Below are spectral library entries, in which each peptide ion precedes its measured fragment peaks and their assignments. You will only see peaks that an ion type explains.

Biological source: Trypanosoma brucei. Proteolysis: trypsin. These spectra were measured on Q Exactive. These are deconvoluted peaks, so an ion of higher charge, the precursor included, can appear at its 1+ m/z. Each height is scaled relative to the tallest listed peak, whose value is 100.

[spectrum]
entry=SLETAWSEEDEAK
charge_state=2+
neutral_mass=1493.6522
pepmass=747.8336
Mass	Relative intensity	label
173.129	100	a2
993.418	78	y8
807.338	70	y7
201.124	62	b2
1064.452	33	y9
129.103	25	y1-H2O
1165.511	22	y10
159.092	15	Imm-W
330.167	13	b3
591.266	11	y5
413.201	11	b4-H2O
213.087	11	internal-ET-H2O
484.238	10	b5-H2O
462.219	10	y4
147.113	10	y1
218.150	9	y2
1294.542	7	y11
102.056	6	Imm-E
329.184	5	y3-H2O
130.086	4	y1-NH3
302.136	4	internal-ETA
231.099	4	internal-ET
312.155	4	b3-H2O
284.126	3	internal-ETA-H2O
Confidence: 0.99

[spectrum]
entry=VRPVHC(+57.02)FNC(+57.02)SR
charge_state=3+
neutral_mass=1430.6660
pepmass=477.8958
Mass	Relative intensity	label
561.362	100	a5
110.072	65	Imm-H
1431.675	65	p
589.357	63	b5
843.321	57	y6
683.293	52	y5
452.298	31	b4
536.225	31	y4
175.119	26	y1
133.043	24	Imm-C(cam)
721.393	24	a6
424.303	23	a4
239.150	18	b2-NH3
749.386	14	b6
980.385	14	y7
519.198	9	y4-NH3
120.081	9	b2-NH3^2
256.175	9	b2
112.087	6	Imm-R-NH3
158.092	5	y1-NH3
262.151	4	y2
Confidence: 0.99

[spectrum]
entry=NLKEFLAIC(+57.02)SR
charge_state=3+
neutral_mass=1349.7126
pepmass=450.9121
Mass	Relative intensity	label
120.081	100	Imm-F
422.182	100	y3
606.304	95	y5
535.268	82	y4
175.119	54	y1
632.342	30	b5
200.140	25	a2
158.093	12	y1-NH3
262.152	12	y2
228.135	11	b2
405.155	10	y3-NH3
816.462	9	b7
485.274	8	b4
745.425	8	b6
468.250	7	b4-NH3
102.055	5	Imm-E
Confidence: 0.99